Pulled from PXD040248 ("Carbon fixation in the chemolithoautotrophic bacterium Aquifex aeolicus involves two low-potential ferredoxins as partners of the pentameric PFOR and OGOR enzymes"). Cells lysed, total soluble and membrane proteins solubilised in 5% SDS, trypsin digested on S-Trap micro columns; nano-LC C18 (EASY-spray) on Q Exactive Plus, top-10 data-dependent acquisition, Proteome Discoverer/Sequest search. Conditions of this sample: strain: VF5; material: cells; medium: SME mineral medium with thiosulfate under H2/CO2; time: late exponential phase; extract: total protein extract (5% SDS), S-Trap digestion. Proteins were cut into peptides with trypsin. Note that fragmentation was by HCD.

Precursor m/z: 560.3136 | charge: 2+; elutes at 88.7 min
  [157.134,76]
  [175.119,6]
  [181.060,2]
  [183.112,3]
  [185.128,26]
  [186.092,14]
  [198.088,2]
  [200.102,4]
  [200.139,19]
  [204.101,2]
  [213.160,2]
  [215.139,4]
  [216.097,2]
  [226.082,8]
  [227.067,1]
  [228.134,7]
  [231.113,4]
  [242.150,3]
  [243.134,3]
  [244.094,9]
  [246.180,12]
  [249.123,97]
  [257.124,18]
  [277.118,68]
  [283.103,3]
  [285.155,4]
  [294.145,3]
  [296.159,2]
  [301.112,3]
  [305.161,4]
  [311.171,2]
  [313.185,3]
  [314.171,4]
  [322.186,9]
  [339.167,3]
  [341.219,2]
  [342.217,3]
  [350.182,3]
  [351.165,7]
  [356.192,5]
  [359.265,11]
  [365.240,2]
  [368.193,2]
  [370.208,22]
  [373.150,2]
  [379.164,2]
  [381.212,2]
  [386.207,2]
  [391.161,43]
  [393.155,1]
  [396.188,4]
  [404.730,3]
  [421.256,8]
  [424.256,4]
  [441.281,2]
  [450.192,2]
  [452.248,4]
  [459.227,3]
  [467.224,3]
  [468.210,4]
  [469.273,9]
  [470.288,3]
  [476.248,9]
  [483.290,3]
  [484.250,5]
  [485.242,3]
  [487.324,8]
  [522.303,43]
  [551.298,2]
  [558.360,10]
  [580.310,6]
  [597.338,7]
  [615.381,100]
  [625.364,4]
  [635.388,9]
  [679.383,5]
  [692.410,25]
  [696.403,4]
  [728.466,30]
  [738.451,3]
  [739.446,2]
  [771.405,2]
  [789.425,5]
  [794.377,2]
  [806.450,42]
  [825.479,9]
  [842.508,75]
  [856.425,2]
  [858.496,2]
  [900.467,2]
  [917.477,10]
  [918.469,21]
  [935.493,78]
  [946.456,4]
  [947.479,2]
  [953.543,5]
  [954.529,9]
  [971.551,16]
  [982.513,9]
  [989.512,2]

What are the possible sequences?
AIENGITVFR (prob. 0.99)

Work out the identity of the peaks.
ion	m/z
y1	175.119
y2	322.186
y3	421.256
y4	522.303
y5	635.388
y6	692.410
y7	806.450
y8	935.493
b2	185.128
b3	314.171
y2-17	305.161
y7-17	789.425
y8-18	917.477
y8-17	918.469
b3-18	296.159
b5-18	467.224
b5-17	468.210
b6-18	580.310
a2	157.134
int(ENG-18)	283.103
int(NGI)	285.155
int(ENG)	301.112
int(NGIT)	386.207
Probably co-isolated: FENIGAQLVK/2 at m/z 559.81, with y2 246.180, b2 277.118, y3 359.265, b3 391.161, y4 487.324, y5 558.360, y6 615.381, y7 728.466, y8 842.508, y9 971.551